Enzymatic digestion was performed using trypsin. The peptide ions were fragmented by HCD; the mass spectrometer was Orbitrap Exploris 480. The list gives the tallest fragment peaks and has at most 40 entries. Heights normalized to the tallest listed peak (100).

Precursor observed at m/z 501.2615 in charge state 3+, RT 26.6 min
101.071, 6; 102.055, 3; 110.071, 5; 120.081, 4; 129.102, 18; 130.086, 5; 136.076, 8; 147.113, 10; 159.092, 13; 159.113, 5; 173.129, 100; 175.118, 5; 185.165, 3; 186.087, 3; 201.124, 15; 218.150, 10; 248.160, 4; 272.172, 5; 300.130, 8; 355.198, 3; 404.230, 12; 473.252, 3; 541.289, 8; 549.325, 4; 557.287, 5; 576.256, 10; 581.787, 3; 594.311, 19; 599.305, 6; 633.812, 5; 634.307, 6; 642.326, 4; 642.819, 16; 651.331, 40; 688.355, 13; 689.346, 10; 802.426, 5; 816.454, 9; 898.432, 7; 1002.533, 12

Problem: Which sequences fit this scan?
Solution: SLNGQWKFHWAK (secure)

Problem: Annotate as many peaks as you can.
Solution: 147.113 is y1 +K, 218.150 is y2 +A, 404.230 is y3 +W, 541.289 is y4 +H, 688.355 is y5 +F, 816.454 is y6 +K, 1002.533 is y7 +W, 594.311 is y9 2+ +GQ, 651.331 is y10 2+ +N, 201.124 is b2 +SL, 642.819 is b10 2+, 129.102 is y1-H2O, 130.086 is y1-NH3, 557.287 is y8-NH3 2+, 633.812 is b10-H2O 2+, 634.307 is b10-NH3 2+, 173.129 is a2, 186.087 is int. GQ, 300.130 is int. NGQ, 599.305 is int. WKFH, 101.071 is Imm-Q, 110.071 is Imm-H, 120.081 is Imm-F, 159.092 is Imm-W

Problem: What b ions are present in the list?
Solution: b2 and b10.

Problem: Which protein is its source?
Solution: beta-galactosidase (Amuc_0824, B2UQC2), residues 79 to 90.

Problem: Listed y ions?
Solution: y1, y2, y3, y4, y5, y6, y7, y9 and y10.